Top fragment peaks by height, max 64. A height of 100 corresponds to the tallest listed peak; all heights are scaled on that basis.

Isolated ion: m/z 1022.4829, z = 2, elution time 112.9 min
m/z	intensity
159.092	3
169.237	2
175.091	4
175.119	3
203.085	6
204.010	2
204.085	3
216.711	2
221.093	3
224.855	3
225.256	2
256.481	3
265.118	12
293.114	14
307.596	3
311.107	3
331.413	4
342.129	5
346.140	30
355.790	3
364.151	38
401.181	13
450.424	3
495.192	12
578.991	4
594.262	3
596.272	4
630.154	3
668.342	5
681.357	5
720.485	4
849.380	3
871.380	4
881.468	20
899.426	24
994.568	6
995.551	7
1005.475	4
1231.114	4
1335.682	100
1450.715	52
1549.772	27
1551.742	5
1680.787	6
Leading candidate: EYAMVDPEDISITELYR
Confidence: 99%
Lower-ranked matches: n/a
PTMs: none
Chemical formula: C90H138N20O32S
Monoisotopic mass: 2042.9507 Da
Matched intensity: 75%
Bonds covered: 9 of 16
Organism: Homo sapiens
Observed mass: 2042.951 Da
Order not shown by the fragments: E1-Y2, P7-D9, S11-I12, T13-Y16
Fragment matches:
- 175.091: internal AM-CO
- 175.119: y1
- 203.085: internal AM
- 265.118: a2
- 293.114: b2
- 342.129: internal DPE
- 346.140: b3-H2O
- 364.151: b3
- 495.192: b4
- 594.262: b5
- 668.342: y11++
- 681.357: y5
- 881.468: y7
- 994.568: y8
- 1335.682: y11
- 1450.715: y12
- 1549.772: y13
- 1680.787: y14

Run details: The material is from Homo sapiens. Recorded for this sample: material: cells; extract: EGFR immunoprecipitate; method: AP-MS, Q Exactive. The proteins underwent trypsin digestion. Dissociation method: HCD.